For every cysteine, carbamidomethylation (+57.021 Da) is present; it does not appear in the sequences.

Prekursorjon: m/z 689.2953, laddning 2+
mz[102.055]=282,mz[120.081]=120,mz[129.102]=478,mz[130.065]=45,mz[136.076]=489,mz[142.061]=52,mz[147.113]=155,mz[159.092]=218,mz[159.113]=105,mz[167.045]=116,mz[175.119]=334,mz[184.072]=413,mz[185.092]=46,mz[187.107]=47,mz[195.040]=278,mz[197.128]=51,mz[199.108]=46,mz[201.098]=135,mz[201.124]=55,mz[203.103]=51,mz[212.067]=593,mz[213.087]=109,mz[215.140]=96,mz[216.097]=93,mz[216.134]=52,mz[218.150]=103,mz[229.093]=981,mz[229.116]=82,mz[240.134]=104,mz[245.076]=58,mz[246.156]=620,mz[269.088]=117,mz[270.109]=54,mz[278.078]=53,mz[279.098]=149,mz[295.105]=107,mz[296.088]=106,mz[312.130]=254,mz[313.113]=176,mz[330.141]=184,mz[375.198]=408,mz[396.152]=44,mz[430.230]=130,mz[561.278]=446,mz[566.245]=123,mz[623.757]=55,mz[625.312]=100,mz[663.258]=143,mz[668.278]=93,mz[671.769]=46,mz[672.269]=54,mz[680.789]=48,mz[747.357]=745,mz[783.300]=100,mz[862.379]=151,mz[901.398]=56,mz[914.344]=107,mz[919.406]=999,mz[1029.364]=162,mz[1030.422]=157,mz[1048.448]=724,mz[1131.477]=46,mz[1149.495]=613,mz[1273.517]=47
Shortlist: {"NNTEGDWWEAR": 0.99}
Theoretical neutral mass: 1376.5745 Da
Error: +1.1 ppm
Share of listed intensity explained: 62%
Cleavages seen: 9 of 10
Neutral mass: 1376.576 Da
Residues whose order the peaks leave open: none
Assigned peaks: 102.055: imm(E) | 159.092: imm(W) | 175.119: y1 | 201.098: a2 | 212.067: b2-NH3 | 216.097: internal NT | 229.093: b2 | 246.156: y2 | 312.130: b3-H2O | 313.113: b3-NH3 | 330.141: b3 | 375.198: y3 | 561.278: y4 | 566.245: y9-H2O^2 | 623.757: y10-NH3^2 | 747.357: y5 | 862.379: y6 | 901.398: y7-H2O | 919.406: y7 | 1048.448: y8 | 1131.477: y9-H2O | 1149.495: y9

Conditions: Taxon: Homo sapiens. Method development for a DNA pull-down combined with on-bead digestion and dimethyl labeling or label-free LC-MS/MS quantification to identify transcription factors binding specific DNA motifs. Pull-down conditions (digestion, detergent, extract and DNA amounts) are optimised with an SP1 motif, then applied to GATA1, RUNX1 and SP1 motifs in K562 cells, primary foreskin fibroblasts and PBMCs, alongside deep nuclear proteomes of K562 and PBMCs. Conditions of this sample: material: peripheral blood mononuclear cell nuclear extract; treatment: none (nuclear proteome); extract: nuclear extract, FASP digest; method: label-free, SAX fractionation; fraction: SAX pH 3. Method used for fragmentation: HCD.